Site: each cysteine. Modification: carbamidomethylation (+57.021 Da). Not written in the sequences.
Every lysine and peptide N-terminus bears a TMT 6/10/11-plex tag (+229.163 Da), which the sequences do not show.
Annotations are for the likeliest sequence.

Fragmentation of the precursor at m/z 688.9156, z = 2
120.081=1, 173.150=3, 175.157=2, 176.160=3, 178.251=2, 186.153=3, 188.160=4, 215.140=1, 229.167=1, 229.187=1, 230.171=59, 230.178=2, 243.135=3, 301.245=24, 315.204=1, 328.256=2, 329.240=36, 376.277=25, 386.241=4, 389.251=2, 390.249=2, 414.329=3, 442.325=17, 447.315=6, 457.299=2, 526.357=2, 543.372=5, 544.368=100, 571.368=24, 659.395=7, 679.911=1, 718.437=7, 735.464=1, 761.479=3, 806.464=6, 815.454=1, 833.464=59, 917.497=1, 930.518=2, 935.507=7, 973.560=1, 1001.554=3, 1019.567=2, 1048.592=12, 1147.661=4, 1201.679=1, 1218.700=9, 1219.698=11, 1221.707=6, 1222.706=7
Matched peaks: 376.277 y1 +K, 447.315 y2 +A, 544.368 y3 +P, 659.395 y4 +D, 806.464 y5 +F, 935.507 y6 +E, 1048.592 y7 +I, 329.240 b1 +V, 442.325 b2 +I, 571.368 b3 +E, 718.437 b4 +F, 833.464 b5 +D, 930.518 b6 +P, 1001.554 b7 +A, 526.357 y3-H2O, 917.497 y6-H2O, 815.454 b5-H2O, 301.245 a1, 414.329 a2, 543.372 a3, 973.560 a7, 679.911 precursor-H2O²⁺, 215.140 int IE-CO, 243.135 int IE, 120.081 Imm-F, 230.171 intact tag
Ranking:
* VIEFDPAK (prob. 0.99)
Modified residues: only the fixed ones
Elemental formula: C59[13C]8H107N11[15N]2O17
Theoretical neutral mass: 1375.8117 Da
Error: +3.6 ppm
Matched intensity: 84%
Source protein: 4-hydroxy-3-methylbut-2-enyl diphosphate reductase (ispH, B8G2Q3)
Residues: 435-442
Species: Desulfitobacterium hafniense
Observed mass: 1375.817 Da

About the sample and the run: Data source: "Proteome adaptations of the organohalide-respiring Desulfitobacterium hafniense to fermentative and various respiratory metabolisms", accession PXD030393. Derived from Desulfitobacterium hafniense DCB-2. Conditions of this sample: strain: DCB-2; material: cells; extract: OFF-Gel peptide fraction; fraction: 01. The peptides result from digestion with trypsin. Fragment spectra were generated by HCD and measured on Orbitrap Fusion Lumos.